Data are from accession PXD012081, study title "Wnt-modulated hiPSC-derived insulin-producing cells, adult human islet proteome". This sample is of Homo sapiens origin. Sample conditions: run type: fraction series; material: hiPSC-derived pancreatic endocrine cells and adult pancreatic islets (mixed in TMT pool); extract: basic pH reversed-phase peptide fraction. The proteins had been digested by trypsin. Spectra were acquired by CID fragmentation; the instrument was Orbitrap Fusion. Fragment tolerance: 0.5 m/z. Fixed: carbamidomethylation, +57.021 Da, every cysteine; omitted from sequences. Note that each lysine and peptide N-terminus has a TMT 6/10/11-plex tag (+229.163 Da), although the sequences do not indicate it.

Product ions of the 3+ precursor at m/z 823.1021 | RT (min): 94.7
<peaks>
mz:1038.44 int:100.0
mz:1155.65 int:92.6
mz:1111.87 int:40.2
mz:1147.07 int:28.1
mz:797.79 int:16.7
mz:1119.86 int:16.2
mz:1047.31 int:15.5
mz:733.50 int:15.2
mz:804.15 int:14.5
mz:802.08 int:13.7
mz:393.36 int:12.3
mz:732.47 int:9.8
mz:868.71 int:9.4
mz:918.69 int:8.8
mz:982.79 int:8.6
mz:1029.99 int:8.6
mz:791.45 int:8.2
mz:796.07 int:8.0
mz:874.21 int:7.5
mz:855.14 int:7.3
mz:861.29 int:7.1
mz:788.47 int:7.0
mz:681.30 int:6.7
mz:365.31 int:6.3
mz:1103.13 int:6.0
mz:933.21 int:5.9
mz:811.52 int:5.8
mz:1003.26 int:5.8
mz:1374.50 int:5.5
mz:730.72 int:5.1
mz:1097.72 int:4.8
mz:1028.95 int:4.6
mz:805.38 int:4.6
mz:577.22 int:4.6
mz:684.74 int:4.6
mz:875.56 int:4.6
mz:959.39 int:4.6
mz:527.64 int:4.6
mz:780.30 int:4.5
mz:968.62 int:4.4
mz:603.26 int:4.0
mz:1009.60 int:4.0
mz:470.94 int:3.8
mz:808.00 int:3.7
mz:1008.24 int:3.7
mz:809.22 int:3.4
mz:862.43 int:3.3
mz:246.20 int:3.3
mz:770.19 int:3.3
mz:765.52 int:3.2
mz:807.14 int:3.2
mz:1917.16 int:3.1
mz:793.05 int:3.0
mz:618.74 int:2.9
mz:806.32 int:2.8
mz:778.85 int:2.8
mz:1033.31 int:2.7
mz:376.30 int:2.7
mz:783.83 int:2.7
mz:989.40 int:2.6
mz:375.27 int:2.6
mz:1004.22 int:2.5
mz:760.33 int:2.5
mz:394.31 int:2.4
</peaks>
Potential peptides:
* YPLEEFVKENQQEEAR [firm, 99%]
Modifications: only the fixed ones | Calculated mass: 2466.2796 Da | Mass error: +2.0 ppm | Intensity explained: 53% | Neutral mass: 2466.284 Da
Annotation:
mz,ion
1038.44,y15++
1111.87,b14++
1147.07,b15++
797.79,b9++
1047.31,b13++
804.15,y11++
393.36,b1+
732.47,b4+
868.71,y12++
918.69,b11++
982.79,b12++
874.21,y7+
861.29,b5+
788.47,b9-H2O++
365.31,a1+
933.21,y13++
1003.26,y8+
1028.95,y15-H2O++
603.26,b3+
862.43,b5+ 13C
246.20,y2+
989.40,y14++
375.27,y3+
1004.22,y8+ 13C
760.33,y6+
394.31,b1+ 13C